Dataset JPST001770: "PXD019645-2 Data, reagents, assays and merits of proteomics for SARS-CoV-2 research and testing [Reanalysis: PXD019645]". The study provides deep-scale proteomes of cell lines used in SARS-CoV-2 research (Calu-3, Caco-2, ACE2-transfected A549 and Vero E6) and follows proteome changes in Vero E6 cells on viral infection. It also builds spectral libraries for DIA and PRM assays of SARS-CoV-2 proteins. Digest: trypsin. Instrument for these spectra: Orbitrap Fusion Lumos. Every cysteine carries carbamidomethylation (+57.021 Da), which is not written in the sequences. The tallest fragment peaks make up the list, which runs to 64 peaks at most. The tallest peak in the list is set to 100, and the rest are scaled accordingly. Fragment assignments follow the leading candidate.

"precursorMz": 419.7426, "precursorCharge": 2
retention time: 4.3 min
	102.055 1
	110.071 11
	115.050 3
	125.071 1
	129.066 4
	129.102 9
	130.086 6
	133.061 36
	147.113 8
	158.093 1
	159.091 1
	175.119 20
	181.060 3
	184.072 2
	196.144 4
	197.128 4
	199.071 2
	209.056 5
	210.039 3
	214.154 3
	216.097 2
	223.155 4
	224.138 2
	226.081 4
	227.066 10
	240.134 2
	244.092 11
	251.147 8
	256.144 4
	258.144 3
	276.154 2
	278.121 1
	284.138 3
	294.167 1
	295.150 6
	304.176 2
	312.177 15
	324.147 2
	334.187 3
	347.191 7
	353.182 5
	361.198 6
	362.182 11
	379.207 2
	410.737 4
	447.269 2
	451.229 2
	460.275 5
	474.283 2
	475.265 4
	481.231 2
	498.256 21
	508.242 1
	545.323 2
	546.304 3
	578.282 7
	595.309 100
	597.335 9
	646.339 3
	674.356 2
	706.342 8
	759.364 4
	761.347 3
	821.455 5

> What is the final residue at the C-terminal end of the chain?
Lysine [K].

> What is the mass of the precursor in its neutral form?
837.471 Da, obtained as 2 × (m/z − 1.00728).

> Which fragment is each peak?
y1+ +K 147.113 | y2+ +E 276.154 | y3+ +A 347.191 | y4+ +I 460.275 | y5+ +H 597.335 | b3+ +QLH 379.207 | y1-H2O+ 129.102 | y1-NH3+ 130.086 | y2-H2O+ 258.144 | b2-H2O+ 224.138 | b3-H2O+ 361.198 | b3-NH3+ 362.182 | b4-H2O+ 474.283 | b4-NH3+ 475.265 | b5-H2O+ 545.323 | b5-NH3+ 546.304 | b6-H2O+ 674.356 | a2+ 214.154 | p-H2O++ 410.737 | HIAE internal 451.229 | imm E 102.055 | imm H 110.071

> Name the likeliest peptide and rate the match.
QLHIAEK
Reliability: firm

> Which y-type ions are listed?
y1, y2, y3, y4 and y5.

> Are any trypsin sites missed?
Zero.